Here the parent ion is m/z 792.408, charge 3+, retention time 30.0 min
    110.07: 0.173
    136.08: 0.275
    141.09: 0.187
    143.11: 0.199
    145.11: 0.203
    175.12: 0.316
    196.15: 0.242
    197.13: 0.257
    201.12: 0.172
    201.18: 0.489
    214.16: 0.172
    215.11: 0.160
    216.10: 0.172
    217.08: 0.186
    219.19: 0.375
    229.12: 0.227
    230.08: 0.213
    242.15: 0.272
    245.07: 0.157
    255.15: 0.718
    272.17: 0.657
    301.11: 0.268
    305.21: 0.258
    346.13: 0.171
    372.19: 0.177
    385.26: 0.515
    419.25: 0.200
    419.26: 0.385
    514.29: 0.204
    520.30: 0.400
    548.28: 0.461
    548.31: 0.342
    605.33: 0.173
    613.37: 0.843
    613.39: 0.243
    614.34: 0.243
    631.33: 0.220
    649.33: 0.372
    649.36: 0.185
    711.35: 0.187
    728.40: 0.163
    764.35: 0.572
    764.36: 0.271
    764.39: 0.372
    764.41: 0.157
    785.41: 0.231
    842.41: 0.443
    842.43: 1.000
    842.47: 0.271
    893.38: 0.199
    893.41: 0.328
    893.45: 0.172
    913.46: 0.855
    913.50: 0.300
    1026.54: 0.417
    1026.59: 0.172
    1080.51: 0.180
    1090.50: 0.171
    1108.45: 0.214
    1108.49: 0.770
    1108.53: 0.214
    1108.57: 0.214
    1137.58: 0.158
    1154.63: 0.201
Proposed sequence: [iTRAQ8plex]-NETDESQIQLAGGDVELPR - secure
Elemental formula: C92[13C]7H163N28[15N]O38; Theoretical neutral mass: 2374.1919 Da; Matched intensity: 55%; Backbone bonds with an ion: 17 of 18; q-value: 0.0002; Taxon: Rattus norvegicus
Marked peaks:
    110.07: 0.173 (?)
    136.08: 0.275 (?)
    141.09: 0.187 (?)
    143.11: 0.199 (?)
    145.11: 0.203 (?)
    175.12: 0.316 (y1)
    196.15: 0.242 (?)
    197.13: 0.257 (?)
    201.12: 0.172 (?)
    201.18: 0.489 (?)
    214.16: 0.172 (?)
    215.11: 0.160 (?)
    216.10: 0.172 (?)
    217.08: 0.186 (?)
    219.19: 0.375 (?)
    229.12: 0.227 (?)
    230.08: 0.213 (?)
    242.15: 0.272 (int. QI)
    245.07: 0.157 (int. DE)
    255.15: 0.718 (y2-NH3)
    272.17: 0.657 (y2)
    301.11: 0.268 (int. AGGD)
    305.21: 0.258 (whole tag)
    346.13: 0.171 (?)
    372.19: 0.177 (?)
    385.26: 0.515 (y3)
    419.25: 0.200 (?)
    419.26: 0.385 (b1)
    514.29: 0.204 (y4)
    520.30: 0.400 (a2)
    548.28: 0.461 (?)
    548.31: 0.342 (b2)
    605.33: 0.173 (?)
    613.37: 0.843 (y5)
    613.39: 0.243 (?)
    614.34: 0.243 (?)
    631.33: 0.220 (b3-H2O)
    649.33: 0.372 (b3)
    649.36: 0.185 (?)
    711.35: 0.187 (y6-NH3)
    728.40: 0.163 (y6)
    764.35: 0.572 (?)
    764.36: 0.271 (b4)
    764.39: 0.372 (?)
    764.41: 0.157 (?)
    785.41: 0.231 (y7)
    842.41: 0.443 (?)
    842.43: 1.000 (y8)
    842.47: 0.271 (?)
    893.38: 0.199 (?)
    893.41: 0.328 (b5)
    893.45: 0.172 (?)
    913.46: 0.855 (y9)
    913.50: 0.300 (?)
    1026.54: 0.417 (y10)
    1026.59: 0.172 (?)
    1080.51: 0.180 (a7)
    1090.50: 0.171 (b7-H2O)
    1108.45: 0.214 (?)
    1108.49: 0.770 (b7)
    1108.53: 0.214 (?)
    1108.57: 0.214 (?)
    1137.58: 0.158 (y11-NH3)
    1154.63: 0.201 (y11)

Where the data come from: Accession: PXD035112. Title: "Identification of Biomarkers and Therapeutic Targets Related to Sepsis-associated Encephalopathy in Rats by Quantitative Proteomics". The biological material was derived from Rattus norvegicus. The study looks for brain proteins altered in sepsis-associated encephalopathy in a rat model. Rats got cecal ligation and puncture (CLP) or sham surgery, whole brains were taken 24 h later, and pooled brain lysates from both groups were compared by isobaric-labelled quantitative proteomics. Experimental condition: strain: Sprague-Dawley; material: whole brain tissue; time: 24 h after surgery; mixed groups: cecal ligation and puncture sepsis and sham surgery. Enzyme used for proteolysis: trypsin. Acquisition was done on TripleTOF 5600.